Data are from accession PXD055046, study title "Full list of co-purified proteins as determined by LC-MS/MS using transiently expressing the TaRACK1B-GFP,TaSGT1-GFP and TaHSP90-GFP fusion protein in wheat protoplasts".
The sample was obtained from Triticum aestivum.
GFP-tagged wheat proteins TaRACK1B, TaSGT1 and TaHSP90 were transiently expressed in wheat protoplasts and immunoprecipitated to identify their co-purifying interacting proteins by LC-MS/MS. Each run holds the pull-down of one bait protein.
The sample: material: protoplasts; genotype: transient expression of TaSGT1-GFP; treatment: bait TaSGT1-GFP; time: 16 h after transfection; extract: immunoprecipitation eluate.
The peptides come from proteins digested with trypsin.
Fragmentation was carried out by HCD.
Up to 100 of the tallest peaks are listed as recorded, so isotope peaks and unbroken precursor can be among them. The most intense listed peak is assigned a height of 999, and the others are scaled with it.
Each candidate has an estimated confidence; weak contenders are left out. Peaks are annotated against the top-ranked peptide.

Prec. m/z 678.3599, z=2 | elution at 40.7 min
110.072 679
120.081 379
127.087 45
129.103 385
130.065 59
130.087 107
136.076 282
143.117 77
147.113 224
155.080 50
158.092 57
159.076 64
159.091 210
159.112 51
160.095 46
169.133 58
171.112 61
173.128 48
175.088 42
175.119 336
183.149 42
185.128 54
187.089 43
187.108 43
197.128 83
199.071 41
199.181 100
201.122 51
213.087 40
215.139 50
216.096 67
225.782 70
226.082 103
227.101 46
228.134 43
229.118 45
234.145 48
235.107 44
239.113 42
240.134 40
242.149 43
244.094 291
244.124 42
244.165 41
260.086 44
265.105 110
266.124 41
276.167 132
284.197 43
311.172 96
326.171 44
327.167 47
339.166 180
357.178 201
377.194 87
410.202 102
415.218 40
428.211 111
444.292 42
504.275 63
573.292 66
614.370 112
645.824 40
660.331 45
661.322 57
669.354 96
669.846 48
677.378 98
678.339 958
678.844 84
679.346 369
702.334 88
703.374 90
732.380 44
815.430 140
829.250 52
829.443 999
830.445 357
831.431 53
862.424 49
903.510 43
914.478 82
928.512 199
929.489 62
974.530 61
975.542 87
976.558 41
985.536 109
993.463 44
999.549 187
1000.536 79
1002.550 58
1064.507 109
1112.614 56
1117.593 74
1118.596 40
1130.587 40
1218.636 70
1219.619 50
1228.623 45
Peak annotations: y1 (175.12) | y2 (276.17) | y4 (504.28) | y7 (829.44) | y8 (928.51) | y9 (999.55) | b2 (244.09) | b3 (357.18) | b4 (428.21) | y1-NH3 (158.09) | b2-H2O (226.08) | b3-H2O (339.17) | b4-H2O (410.20) | a2 (216.10) | precursor-H2O(2+) (669.35) | precursor-NH3(2+) (669.85) | internal LAV (284.20) | internal PVE (326.17) | y7 M+1 (830.45)
Best candidate: ENLAVPVEVETR
How sure: very high, 99%
Not ruled out: none in contention
Modifications: none | Precursor error: -2.9 ppm | Bond coverage: 7 of 11 | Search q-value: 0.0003 | Observed mass: 1354.705 Da